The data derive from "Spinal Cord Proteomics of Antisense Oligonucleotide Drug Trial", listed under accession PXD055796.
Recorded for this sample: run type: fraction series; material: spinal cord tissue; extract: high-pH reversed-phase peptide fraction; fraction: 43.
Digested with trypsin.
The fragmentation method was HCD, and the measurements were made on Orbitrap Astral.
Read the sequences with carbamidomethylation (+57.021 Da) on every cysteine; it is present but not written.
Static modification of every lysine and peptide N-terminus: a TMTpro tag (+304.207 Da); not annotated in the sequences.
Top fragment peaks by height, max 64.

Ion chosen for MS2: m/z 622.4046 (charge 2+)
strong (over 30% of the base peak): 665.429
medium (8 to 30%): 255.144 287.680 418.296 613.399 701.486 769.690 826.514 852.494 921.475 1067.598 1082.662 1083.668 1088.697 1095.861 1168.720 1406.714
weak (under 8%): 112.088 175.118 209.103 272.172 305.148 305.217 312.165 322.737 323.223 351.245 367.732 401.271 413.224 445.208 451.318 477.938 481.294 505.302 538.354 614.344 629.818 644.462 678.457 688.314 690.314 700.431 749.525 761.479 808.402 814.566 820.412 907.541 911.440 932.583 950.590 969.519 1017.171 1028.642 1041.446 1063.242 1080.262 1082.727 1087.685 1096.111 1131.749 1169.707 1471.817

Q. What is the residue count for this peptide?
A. It contains 9 residues.

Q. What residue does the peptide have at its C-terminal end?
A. Arginine, symbol R.

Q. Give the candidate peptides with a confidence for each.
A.
#1 ILLGLGTPR | secure

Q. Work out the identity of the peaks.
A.
826.514,y8
701.486,b4
613.399,prec-18^2
255.144,y2-17
418.296,b1
175.118,y1
112.088,imm(R-17)
272.172,y2
644.462,b3
814.566,b5

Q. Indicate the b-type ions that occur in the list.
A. b1, b3, b4 and b5.

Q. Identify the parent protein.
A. Tuberin (TSC2, P49815), residues 17 to 25.